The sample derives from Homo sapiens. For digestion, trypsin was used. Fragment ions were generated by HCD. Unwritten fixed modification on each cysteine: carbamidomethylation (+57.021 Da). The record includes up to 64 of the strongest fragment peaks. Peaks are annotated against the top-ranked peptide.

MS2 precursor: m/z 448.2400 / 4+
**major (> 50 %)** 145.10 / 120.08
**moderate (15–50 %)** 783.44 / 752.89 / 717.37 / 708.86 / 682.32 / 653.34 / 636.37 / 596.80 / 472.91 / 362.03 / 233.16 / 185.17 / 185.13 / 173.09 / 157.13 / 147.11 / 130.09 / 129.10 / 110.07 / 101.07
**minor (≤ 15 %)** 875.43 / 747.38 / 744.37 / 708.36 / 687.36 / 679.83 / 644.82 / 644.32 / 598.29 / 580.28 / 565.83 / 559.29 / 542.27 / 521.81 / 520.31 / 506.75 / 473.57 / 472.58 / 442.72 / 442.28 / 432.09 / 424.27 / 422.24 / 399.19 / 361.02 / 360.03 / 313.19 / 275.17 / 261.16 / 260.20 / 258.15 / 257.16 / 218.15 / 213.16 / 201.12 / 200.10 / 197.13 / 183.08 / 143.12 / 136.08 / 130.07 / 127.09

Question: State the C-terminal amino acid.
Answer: It is lysine (K).

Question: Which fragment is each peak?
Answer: y1 +K 147.11; y2 +Q 275.17; y3 +F 422.24; y4 +H 559.29; y6 +GA 687.36; y10^2+ 596.80; y11^2+ +I 653.34; y12^2+ +Q 717.37; y13^2+ +A 752.89; b2 +TA 173.09; y1-18 129.10; y1-17 130.09; y2-18 257.16; y2-17 258.15; y4-17 542.27; y12-18^2+ 708.36; y12-17^2+ 708.86; y13-17^2+ 744.37; a2 145.10; AL-28 internal 157.13; AL internal 185.13; AQ internal 200.10; IF-28 internal 233.16; IF internal 261.16; LAQ internal 313.19; imm(Q) 101.07; imm(H) 110.07; imm(F) 120.08

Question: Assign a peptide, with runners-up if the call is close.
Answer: TALAQIFRSDGAHFQK
Est. probability: 99%

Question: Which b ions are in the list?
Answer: b2.

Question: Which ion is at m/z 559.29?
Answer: That peak, m/z 559.29, is y4: the last 4 residues (HFQK), charge 1+.

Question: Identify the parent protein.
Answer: Intraflagellar transport protein 27 homolog (IFT27, Q9BW83), residues 19 to 34.